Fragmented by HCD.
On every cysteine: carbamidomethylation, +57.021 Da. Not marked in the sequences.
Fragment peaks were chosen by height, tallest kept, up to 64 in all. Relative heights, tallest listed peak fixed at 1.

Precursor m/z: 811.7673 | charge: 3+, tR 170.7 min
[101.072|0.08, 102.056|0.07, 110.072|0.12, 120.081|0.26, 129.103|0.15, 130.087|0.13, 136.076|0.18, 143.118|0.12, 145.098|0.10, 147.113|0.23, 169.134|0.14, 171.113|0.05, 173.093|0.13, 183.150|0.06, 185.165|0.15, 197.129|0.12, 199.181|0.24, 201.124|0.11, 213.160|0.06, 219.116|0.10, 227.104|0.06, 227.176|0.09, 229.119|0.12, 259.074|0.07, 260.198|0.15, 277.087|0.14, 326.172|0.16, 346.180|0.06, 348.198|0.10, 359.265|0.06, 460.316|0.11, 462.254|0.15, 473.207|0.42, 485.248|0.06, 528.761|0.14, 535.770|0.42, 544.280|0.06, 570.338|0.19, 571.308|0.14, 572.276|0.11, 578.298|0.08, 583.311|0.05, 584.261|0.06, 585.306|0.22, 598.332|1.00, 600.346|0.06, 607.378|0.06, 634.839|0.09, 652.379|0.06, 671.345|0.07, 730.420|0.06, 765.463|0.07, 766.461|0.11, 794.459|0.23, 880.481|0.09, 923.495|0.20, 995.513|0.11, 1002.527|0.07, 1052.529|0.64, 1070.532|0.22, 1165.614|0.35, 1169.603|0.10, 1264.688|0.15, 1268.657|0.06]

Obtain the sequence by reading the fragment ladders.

With a charge of 3+, the precursor at m/z 811.7673 amounts to 2432.280 Da as a neutral molecule.

y ions: C-terminus first, starting mass water plus a proton (19.018):
y1 147.113: +128.095 = K
y2 260.198: +113.085 = L/I
y3 359.265: +99.067 = V
y4 460.316: +101.051 = T
y5 607.378: +147.062 = F
y7 765.463: +158.085 = maybe A + S, or G + T; order not shown
y8 880.481: +115.018 = D
y9 995.513: +115.032 = D
y10 1052.529: +57.016 = G
y11 1165.614: +113.085 = L/I
y12 1264.688: +99.074 = V
From the final y ion to the full peptide (MH+): 1168.60 = a gap of unknown composition

We read the b series from the N-terminus, starting from a proton (1.007):
b ion 485.248: +484.241 = a gap of unknown composition
b ion 598.332: +113.084 = L/I
b ion 794.459: +196.127 = maybe P + V; order not shown
b ion 923.495: +129.036 = E
b ion 1070.532: +147.037 = M(+15.99)
b ion 1169.603: +99.071 = V
b ion 1268.657: +99.054 = V

Combined: (484.241 Da)L(196.127 Da)EM(+15.99)VVLGDD(158.085 Da)FTVLK. These steps give only the mass of each gap. Read L as L or I.

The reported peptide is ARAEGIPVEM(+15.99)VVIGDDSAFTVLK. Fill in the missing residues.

ARAEG accounts for the 484.241 gap (calc. 484.239).
PV accounts for the 196.127 gap (calc. 196.121).
SA accounts for the 158.085 gap (calc. 158.069).
The whole peptide comes to 2432.262 Da, against 2432.280 measured.

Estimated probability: 99%
Annotation:
102.056 → E immonium
120.081 → F immonium
129.103 → y1-18
130.087 → y1-17
143.118 → internal GI-28
147.113 → y1
169.134 → internal PV-28
171.113 → internal GI
185.165 → internal VI-28
197.129 → internal PV
201.124 → internal TV
213.160 → internal VI
229.119 → internal VE
259.074 → internal EM(+15.99)-18
260.198 → y2
277.087 → internal EM(+15.99)
326.172 → internal PVE
346.180 → internal M(+15.99)VV
348.198 → b7^2+
359.265 → y3
460.316 → y4
462.254 → b9^2+
473.207 → internal PVEM(+15.99)
485.248 → b5
535.770 → b10^2+
570.338 → a6
572.276 → internal PVEM(+15.99)V
583.311 → y11^2+
585.306 → b11^2+
598.332 → b6
607.378 → y5
634.839 → b12^2+
671.345 → internal PVEM(+15.99)VV
765.463 → y7
766.461 → a8
794.459 → b8
880.481 → y8
923.495 → b9
995.513 → y9
1052.529 → y10
1070.532 → b10
1165.614 → y11
1169.603 → b11
1264.688 → y12
1268.657 → b12